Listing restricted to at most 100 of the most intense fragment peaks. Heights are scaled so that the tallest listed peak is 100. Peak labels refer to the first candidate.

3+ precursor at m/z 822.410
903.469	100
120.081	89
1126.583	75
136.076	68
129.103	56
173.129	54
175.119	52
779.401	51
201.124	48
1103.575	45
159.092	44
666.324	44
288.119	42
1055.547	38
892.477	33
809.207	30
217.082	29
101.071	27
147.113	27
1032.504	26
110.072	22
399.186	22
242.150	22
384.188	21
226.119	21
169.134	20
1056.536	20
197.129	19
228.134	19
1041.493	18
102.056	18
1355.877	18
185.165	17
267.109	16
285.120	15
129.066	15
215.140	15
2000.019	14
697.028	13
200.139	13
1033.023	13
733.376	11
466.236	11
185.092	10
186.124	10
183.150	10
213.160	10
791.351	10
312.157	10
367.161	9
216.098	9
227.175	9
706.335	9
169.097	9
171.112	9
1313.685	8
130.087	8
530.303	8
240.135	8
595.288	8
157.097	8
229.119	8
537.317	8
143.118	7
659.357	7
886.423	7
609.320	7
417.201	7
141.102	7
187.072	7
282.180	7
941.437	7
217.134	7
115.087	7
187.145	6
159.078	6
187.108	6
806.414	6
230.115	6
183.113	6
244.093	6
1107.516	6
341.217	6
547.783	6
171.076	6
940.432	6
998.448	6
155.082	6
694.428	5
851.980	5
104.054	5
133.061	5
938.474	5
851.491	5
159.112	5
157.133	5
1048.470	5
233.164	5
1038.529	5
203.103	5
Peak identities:
175.119 → y1
530.303 → y5
806.414 → y7
903.469 → y8
1103.575 → y10
1032.504 → y20++
129.066 → b2
216.098 → b3
2000.019 → y20-CH4SO
285.120 → b4-H2O
384.188 → b5-H2O
101.071 → a2
226.119 → internal-PGA
242.150 → internal-GAL
102.056 → imm E
104.054 → imm M
120.081 → imm F
Top hit: GASSVPGALTM(+15.99)GM(+15.99)GISLPFEAGLNR
Confidence: 0.90
Modifications: oxidation on M11 and oxidation on M13
Monoisotopic mass: 2464.2090 Da
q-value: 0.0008
Source protein: Lysine decarboxylase-like protein (Tb05.30H13.580, Q57VB7)
Species: Trypanosoma brucei
Neutral mass: 2464.208 Da

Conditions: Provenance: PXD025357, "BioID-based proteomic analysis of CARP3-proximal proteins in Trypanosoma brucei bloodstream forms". Species: Trypanosoma brucei. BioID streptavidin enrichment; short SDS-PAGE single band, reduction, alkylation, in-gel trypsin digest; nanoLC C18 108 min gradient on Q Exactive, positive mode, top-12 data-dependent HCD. Sample details: material: cells; time: bloodstream form. For digestion, trypsin was used. The instrument in this experiment was Q Exactive. Note that fragments of known charge are reported as if singly charged.